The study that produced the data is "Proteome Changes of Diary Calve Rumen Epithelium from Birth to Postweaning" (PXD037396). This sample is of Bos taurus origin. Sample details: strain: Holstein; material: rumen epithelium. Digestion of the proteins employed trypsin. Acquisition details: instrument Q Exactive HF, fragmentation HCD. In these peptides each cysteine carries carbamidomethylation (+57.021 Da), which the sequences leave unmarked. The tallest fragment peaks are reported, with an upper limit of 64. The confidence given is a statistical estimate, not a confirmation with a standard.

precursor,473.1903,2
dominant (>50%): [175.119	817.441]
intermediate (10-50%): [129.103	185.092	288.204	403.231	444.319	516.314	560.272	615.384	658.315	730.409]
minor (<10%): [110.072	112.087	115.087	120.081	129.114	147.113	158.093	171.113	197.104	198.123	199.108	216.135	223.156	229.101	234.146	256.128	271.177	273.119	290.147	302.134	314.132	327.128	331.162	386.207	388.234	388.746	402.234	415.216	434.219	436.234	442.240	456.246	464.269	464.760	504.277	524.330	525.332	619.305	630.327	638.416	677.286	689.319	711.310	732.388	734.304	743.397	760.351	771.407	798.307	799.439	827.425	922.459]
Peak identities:
ion	m/z
y1 +R	175.119
y3 +VC	434.219
y6 +GCM[+15.9949]	798.307
y1-NH3	158.093
y5-CH4SO	677.286
y6-CH4SO	734.304
Imm-R-NH3	112.087
Imm-F	120.081
Imm-R	129.114
Plausible peptides:
  FGCM[+15.9949]VCR | fairly high
Calculated mass: 944.3667 Da | Explained intensity: 14% | Cleavages seen: 3 of 6 | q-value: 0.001 | Protein match: Prostamide/prostaglandin F synthase (PRXL2B, Q58CY6) | Organism: Bos taurus | Precursor neutral mass: 944.366 Da
Probable co-eluting peptide: KSDVILDR (2+, m/z 473.28): b2 216.135, y2 290.147, b3 331.162, y3 403.231, y4 516.314, y5 615.384, y6 730.409, y7 817.441